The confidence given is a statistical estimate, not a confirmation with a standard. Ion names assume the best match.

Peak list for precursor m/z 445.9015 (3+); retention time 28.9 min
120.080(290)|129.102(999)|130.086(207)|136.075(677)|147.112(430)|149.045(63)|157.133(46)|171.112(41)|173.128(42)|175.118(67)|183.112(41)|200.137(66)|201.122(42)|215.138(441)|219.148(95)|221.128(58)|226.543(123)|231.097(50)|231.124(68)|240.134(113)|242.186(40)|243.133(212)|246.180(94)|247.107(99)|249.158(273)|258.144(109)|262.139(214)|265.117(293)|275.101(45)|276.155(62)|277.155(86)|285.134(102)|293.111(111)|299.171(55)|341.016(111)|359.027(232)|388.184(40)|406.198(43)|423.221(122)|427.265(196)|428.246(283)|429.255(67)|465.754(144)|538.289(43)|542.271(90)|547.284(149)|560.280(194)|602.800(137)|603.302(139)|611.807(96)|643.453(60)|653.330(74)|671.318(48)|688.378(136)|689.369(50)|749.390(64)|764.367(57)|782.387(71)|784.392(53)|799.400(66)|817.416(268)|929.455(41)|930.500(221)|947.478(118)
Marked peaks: y1+ (147.112), y2+ (276.155), y3+ (423.221), y4+ (560.280), y5+ (688.378), y6+ (817.416), y7+ (930.500), y7++ (465.754), y8++ (547.284), y9++ (611.807), b2+ (243.133), b3+ (406.198), y1-H2O+ (129.102), y1-NH3+ (130.086), y2-H2O+ (258.144), y4-H2O+ (542.271), y6-H2O+ (799.400), y9-H2O++ (602.800), b3-H2O+ (388.184), a2+ (215.138), int. YL-CO (249.158), int. EY-CO (265.117), int. EY-H2O (275.101), int. YL (277.155), int. HF (285.134), int. EY (293.111), immonium F (120.080), immonium Y (136.075), y9-H2O++ isotope (603.302)
Proposed sequence: IEYLEKHFEK (prob. 0.99)
Molecular formula: C63H94N14O18
Calculated monoisotopic mass: 1334.6871 Da
Precursor error: -3.3 ppm
Matched intensity: 67%
Bond coverage: 9 of 9
Protein: Beta-glucosidase (Ferpe_0040, H9U9K9)
Location: 369-378
Precursor neutral mass: 1334.683 Da
Stretches of unproven order: none

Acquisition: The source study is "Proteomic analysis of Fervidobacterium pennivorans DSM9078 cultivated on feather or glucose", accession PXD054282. The sample derives from Fervidobacterium pennivorans DSM 9078. Recorded for this sample: strain: DSM 9078; genome: CP003260. Digestion enzyme: trypsin. Measured on Orbitrap Exploris 480.